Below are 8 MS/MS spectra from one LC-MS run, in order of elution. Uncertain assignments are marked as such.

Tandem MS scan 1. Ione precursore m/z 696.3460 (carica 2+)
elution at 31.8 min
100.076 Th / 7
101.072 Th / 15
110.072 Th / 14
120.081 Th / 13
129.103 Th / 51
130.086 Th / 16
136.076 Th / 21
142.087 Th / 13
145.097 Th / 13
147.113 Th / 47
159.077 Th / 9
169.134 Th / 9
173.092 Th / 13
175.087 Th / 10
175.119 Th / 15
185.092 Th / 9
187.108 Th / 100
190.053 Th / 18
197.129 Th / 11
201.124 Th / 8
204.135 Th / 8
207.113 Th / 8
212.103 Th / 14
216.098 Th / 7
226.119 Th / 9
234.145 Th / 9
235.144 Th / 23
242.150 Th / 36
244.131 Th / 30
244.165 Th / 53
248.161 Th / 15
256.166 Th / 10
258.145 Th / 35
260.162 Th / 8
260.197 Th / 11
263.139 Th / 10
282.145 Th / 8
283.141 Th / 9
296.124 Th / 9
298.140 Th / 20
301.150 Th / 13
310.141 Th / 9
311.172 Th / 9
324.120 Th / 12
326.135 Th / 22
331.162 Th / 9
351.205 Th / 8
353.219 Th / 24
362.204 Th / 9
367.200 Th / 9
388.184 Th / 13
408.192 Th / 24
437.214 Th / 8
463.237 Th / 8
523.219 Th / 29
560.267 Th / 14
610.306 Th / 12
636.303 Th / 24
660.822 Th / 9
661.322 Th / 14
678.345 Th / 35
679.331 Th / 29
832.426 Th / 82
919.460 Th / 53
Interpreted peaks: 129.103 (y1-H2O) | 130.086 (y1-NH3) | 145.097 (a2) | 147.113 (y1) | 173.092 (b2) | 212.103 (b3-H2O) | 216.098 (internal-TGG) | 248.161 (y2) | 301.150 (internal-GGK(cm)) | 331.162 (internal-GK(cm)S) | 388.184 (internal-GGK(cm)S) | 408.192 (y3) | 523.219 (y4) | 560.267 (b6) | 610.306 (y11++) | 636.303 (y5) | 660.822 (y12++) | 832.426 (y7) | 919.460 (y8)
Top candidate: ATGGK(cm)SPVIDC(cam)TK - 0.75

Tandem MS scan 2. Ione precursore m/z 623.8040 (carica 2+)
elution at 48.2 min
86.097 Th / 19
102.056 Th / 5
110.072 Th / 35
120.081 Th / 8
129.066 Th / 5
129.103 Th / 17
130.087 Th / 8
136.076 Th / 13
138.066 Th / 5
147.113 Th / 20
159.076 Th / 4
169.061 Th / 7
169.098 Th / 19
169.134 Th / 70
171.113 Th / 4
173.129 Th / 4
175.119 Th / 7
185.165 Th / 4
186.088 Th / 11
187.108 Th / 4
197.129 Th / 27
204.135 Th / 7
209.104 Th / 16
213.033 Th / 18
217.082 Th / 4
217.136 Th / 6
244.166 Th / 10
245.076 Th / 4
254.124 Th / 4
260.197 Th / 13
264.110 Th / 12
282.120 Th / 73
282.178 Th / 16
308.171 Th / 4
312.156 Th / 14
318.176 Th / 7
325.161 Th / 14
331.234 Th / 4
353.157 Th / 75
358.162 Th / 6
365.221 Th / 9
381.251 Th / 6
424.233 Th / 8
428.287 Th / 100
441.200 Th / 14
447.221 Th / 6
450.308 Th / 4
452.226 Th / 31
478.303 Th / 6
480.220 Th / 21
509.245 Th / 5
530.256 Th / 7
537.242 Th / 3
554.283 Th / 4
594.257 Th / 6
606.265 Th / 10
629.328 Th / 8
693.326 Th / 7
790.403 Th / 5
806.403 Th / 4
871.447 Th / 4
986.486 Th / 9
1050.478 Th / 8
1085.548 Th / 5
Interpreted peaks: 86.097 (imm L/I) | 102.056 (imm E) | 129.103 (y1-H2O) | 130.087 (y1-NH3) | 147.113 (y1) | 169.134 (a2) | 187.108 (y2-NH3) | 197.129 (b2) | 204.135 (y2) | 312.156 (b3) | 318.176 (y3) | 358.162 (internal-DEI) | 441.200 (b4) | 447.221 (y4) | 530.256 (y5-CH4SO) | 554.283 (b5) | 594.257 (y5) | 629.328 (y6-CH4SO) | 693.326 (y6) | 806.403 (y7) | 986.486 (y9-CH4SO) | 1050.478 (y9) | 1085.548 (y10-CH4SO)
Top candidate: PVDEIVM(ox)ENGK - 0.99
Molecular formula: C52H87N13O20S; Calculated mass: 1245.5911 Da; Precursor error: +1.9 ppm; Share of listed intensity explained: 31%; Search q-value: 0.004; Species: Caenorhabditis elegans

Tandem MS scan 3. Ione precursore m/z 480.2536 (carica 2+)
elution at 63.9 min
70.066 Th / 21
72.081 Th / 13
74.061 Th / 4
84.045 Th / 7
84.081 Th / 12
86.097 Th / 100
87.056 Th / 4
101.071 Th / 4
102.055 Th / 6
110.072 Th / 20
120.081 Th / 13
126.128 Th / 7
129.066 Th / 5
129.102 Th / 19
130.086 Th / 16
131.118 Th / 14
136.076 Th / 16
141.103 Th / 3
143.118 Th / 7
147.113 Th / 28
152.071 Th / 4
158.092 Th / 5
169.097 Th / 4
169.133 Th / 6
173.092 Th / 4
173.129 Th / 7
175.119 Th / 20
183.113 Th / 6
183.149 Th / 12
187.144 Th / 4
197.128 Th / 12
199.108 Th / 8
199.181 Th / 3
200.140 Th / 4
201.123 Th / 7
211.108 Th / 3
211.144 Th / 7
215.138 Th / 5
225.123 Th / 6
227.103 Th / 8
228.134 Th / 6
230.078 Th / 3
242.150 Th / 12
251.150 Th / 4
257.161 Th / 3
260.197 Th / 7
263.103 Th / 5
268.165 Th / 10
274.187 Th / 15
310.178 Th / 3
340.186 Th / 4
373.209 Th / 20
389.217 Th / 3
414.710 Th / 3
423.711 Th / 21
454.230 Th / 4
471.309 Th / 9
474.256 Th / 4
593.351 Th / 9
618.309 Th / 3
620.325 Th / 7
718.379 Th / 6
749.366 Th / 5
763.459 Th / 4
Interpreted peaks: 70.066 (imm P) | 84.045 (imm E-H2O) | 86.097 (imm L/I) | 87.056 (imm N) | 102.055 (imm E) | 158.092 (y1-NH3) | 175.119 (y1) | 183.149 (a2) | 211.144 (b2) | 340.186 (b3) | 414.710 (y7-H2O++) | 423.711 (y7++) | 454.230 (b4) | 620.325 (y5) | 749.366 (y6)
Top candidate: IPENMLSR - 0.95
Molecular formula: C40H70N12O13S; Calculated mass: 958.4906 Da; Precursor error: +2.1 ppm; Share of listed intensity explained: 36%; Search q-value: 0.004; Species: Caenorhabditis elegans

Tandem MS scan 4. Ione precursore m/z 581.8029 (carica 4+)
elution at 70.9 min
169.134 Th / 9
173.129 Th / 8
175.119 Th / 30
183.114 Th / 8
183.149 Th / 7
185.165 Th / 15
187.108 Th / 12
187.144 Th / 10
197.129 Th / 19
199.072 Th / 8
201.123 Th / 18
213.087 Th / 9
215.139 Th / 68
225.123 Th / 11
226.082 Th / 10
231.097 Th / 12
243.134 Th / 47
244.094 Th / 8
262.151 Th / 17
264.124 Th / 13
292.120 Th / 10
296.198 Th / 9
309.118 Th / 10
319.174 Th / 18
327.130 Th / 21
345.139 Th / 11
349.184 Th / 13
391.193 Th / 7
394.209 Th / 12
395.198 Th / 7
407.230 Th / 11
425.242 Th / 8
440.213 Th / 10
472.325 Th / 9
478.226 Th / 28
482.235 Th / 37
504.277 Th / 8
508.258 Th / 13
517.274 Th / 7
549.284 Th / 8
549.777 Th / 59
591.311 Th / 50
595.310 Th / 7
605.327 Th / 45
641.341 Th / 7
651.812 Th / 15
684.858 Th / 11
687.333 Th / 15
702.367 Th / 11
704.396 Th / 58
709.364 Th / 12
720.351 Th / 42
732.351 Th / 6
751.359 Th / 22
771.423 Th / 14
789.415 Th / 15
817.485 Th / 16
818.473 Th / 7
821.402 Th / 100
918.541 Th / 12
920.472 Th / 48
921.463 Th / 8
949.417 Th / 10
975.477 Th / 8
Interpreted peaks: 175.119 (y1) | 201.123 (a2) | 262.151 (y2) | 319.174 (y3) | 440.213 (b4-H2O) | 482.235 (y4) | 595.310 (y5) | 651.812 (b11++) | 684.858 (y12-H2O++) | 687.333 (b12++) | 709.364 (y6) | 751.359 (b13++) | 921.463 (b16++)
Top candidate: IDTQHRDAIHDAQLNIYGSR as its M+1 isotope - 0.90
Molecular formula: C98H155N33O33; Calculated mass: 2322.1465 Da; Share of listed intensity explained: 19%; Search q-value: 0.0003; Species: Caenorhabditis elegans

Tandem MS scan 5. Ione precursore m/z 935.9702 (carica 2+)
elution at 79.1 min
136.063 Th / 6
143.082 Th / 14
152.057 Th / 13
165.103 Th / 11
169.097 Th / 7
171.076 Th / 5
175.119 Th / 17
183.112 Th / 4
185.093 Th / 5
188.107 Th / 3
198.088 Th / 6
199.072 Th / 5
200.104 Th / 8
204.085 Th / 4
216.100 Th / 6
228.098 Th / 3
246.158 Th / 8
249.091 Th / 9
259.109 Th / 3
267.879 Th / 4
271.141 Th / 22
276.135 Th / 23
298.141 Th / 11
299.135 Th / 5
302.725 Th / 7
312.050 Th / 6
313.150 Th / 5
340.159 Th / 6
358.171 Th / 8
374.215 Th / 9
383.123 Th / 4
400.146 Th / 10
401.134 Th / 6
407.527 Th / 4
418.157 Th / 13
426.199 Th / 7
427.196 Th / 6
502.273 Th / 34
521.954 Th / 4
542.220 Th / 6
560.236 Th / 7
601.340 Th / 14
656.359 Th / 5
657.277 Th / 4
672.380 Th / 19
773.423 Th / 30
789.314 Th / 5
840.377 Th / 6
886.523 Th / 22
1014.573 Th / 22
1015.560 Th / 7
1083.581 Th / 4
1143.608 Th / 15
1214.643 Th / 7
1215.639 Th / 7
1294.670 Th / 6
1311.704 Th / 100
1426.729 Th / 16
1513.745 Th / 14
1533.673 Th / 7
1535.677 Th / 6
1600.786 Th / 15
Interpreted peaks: 143.082 (b2) | 169.097 (internal-PA) | 175.119 (y1) | 198.088 (internal-QS-H2O) | 200.104 (internal-AQ) | 216.100 (internal-QS) | 246.158 (y2) | 271.141 (b3) | 298.141 (internal-PAE) | 340.159 (b4-H2O) | 358.171 (b4) | 374.215 (y3) | 418.157 (internal-QSSD) | 426.199 (internal-PAEQ) | 427.196 (b5-H2O) | 502.273 (y4) | 542.220 (b6-H2O) | 560.236 (b6) | 601.340 (y5) | 656.359 (y12++) | 657.277 (b7) | 672.380 (y6) | 773.423 (y7) | 886.523 (y8) | 1014.573 (y9) | 1143.608 (y10) | 1214.643 (y11) | 1215.639 (y11 isotope) | 1294.670 (y12-NH3) | 1311.704 (y12) | 1426.729 (y13) | 1513.745 (y14) | 1600.786 (y15)
Top candidate: AAQSSDPAEQLTAVQQAR - 0.99
Molecular formula: C76H127N25O30; Calculated mass: 1869.9181 Da; Precursor error: +4.2 ppm; Share of listed intensity explained: 73%; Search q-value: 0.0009; Species: Caenorhabditis elegans

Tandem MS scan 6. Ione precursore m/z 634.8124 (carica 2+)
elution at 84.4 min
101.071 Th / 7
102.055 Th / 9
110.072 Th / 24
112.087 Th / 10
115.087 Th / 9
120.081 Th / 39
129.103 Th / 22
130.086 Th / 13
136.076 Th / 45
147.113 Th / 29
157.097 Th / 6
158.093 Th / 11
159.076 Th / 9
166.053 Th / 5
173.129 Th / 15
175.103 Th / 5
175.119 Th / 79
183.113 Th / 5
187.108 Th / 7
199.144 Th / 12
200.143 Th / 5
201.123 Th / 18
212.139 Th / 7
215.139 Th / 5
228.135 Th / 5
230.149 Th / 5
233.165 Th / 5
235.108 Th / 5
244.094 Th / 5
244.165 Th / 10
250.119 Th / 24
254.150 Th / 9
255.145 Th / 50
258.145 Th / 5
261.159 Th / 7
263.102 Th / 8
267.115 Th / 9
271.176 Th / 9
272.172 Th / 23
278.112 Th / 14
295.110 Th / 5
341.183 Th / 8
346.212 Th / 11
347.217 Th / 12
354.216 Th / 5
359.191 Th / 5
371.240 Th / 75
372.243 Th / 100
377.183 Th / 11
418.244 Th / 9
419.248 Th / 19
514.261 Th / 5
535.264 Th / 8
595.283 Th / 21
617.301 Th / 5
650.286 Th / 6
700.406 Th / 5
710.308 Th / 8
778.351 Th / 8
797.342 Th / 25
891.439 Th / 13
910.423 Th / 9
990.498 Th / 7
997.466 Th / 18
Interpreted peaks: 101.071 (imm Q) | 112.087 (imm R-NH3) | 136.076 (imm Y) | 158.093 (y1-NH3) | 175.119 (y1) | 250.119 (a2) | 278.112 (b2) | 377.183 (b3) | 535.264 (y4) | 650.286 (y5) | 778.351 (y6) | 891.439 (y7) | 990.498 (y8)
Top candidate: NYVIQDLC(cam)SR as its M+1 isotope - 0.95
Molecular formula: C53H86N16O18S; Calculated mass: 1266.6027 Da; Share of listed intensity explained: 25%; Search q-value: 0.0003; Species: Caenorhabditis elegans
Probable second peptide in the scan: ASLSLSDGSFER, 2+, precursor 634.81. Ions: 159.076 (b2) | 359.191 (b4) | 595.283 (y5) | 710.308 (y6) | 797.342 (y7) | 910.423 (y8)

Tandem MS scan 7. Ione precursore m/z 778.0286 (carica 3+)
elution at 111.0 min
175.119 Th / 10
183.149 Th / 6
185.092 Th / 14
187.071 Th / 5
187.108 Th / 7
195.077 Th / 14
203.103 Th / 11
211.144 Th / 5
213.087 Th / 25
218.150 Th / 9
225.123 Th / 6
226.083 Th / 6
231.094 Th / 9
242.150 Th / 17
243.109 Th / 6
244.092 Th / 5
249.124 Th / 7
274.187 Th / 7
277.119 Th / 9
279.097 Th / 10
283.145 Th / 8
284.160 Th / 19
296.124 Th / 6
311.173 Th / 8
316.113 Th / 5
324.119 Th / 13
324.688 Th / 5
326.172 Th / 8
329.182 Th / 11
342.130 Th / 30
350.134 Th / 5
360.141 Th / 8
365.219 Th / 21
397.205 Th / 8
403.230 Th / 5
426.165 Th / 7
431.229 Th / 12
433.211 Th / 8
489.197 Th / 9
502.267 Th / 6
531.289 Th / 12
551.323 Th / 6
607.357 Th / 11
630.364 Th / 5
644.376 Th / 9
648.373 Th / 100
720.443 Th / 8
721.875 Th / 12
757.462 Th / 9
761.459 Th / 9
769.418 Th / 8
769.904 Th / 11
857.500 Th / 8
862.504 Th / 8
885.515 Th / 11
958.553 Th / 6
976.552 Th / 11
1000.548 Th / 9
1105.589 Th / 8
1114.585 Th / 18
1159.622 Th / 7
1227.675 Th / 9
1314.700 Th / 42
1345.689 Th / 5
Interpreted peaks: 203.103 (a2) | 213.087 (b2-H2O) | 218.150 (y2) | 311.173 (internal-NTI-H2O) | 316.113 (internal-DAE) | 324.688 (y5++) | 329.182 (internal-NTI) | 342.130 (b3-H2O) | 350.134 (internal-YDA) | 360.141 (b3) | 365.219 (y3) | 426.165 (internal-FYD) | 431.229 (internal-PK(cm)F) | 489.197 (b4-H2O) | 502.267 (internal-PK(cm)FA) | 551.323 (y4) | 648.373 (y5) | 761.459 (y6) | 862.504 (y7) | 976.552 (y8) | 1105.589 (y9)
Top candidate: ETEFYDAENQENTIPK(cm)FAK - 0.75

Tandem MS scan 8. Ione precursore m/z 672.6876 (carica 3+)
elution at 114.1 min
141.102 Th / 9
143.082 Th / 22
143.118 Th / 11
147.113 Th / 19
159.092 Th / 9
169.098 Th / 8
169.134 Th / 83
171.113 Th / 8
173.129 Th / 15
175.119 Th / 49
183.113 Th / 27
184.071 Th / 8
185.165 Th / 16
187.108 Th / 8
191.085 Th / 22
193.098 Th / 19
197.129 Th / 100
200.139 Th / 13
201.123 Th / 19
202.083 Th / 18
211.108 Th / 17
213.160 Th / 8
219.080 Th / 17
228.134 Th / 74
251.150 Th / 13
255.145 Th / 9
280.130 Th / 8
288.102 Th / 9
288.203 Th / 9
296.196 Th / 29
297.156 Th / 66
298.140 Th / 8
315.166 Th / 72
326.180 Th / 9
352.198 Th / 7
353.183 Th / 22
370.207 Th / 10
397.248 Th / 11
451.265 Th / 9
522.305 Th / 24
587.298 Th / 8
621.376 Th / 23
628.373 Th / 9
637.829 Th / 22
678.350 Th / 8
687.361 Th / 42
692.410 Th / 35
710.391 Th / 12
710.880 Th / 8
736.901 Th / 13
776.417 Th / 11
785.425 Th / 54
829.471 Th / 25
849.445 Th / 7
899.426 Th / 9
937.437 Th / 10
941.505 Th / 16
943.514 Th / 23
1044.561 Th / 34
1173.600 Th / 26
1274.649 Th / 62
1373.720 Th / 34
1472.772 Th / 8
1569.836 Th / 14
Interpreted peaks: 143.118 (internal-AV-CO) | 169.134 (internal-PV-CO) | 171.113 (internal-AV) | 173.129 (internal-VT-CO) | 175.119 (y1) | 183.113 (internal-VT-H2O) | 184.071 (internal-NS-H2O) | 191.085 (internal-SM-CO) | 197.129 (internal-PV) | 200.139 (a2) | 201.123 (internal-VT) | 202.083 (internal-NS) | 211.108 (b2-NH3) | 219.080 (internal-SM) | 228.134 (b2) | 288.203 (y2) | 296.196 (internal-PVV) | 297.156 (b3-H2O) | 298.140 (b3-NH3) | 315.166 (b3) | 397.248 (internal-PVVT) | 451.265 (y3) | 522.305 (y4) | 587.298 (y10++) | 621.376 (y5) | 637.829 (y11++) | 678.350 (y12-H2O++) | 687.361 (y12++) | 692.410 (y6) | 736.901 (y13++) | 776.417 (y14-H2O++) | 785.425 (y14++) | 829.471 (y7) | 943.514 (y8) | 1044.561 (y9) | 1173.600 (y10) | 1274.649 (y11) | 1373.720 (y12) | 1472.772 (y13) | 1569.836 (y14)
Top candidate: INSMPVVTETNHAVAYLR as its M+1 isotope - 0.99
Molecular formula: C88H143N25O27S; Calculated mass: 2014.0306 Da; Share of listed intensity explained: 81%; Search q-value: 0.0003; Species: Caenorhabditis elegans

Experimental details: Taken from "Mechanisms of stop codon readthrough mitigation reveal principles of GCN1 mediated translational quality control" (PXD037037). The study covers Caenorhabditis elegans and Homo sapiens. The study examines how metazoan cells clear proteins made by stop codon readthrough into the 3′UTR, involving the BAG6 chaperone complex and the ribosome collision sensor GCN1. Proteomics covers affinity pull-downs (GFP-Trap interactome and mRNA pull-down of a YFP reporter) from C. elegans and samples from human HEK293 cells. Digestion was done with trypsin. Mass spectrometer: Q Exactive HF. Fragmentation method: HCD.